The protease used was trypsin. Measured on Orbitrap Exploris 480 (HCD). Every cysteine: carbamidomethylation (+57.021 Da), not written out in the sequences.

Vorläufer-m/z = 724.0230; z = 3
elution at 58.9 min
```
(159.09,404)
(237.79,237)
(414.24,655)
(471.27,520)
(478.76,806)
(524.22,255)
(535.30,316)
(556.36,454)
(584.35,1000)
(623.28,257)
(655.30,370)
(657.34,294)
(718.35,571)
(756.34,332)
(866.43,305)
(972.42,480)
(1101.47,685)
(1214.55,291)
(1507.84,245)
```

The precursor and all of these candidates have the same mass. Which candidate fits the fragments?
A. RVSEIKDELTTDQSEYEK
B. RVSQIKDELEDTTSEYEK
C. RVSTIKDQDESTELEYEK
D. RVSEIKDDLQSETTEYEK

The answer is RVSQIKDELEDTTSEYEK, option B.

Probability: 0.99
Assigned peaks: {"414.24": "b7 2+", "471.27": "b4", "478.76": "b8 2+", "535.30": "b9 2+", "556.36": "a5", "584.35": "b5", "655.30": "y5", "657.34": "b11 2+", "718.35": "precursor-NH3 3+", "756.34": "y6", "866.43": "b15 2+", "972.42": "y8", "1101.47": "y9", "1214.55": "y10"}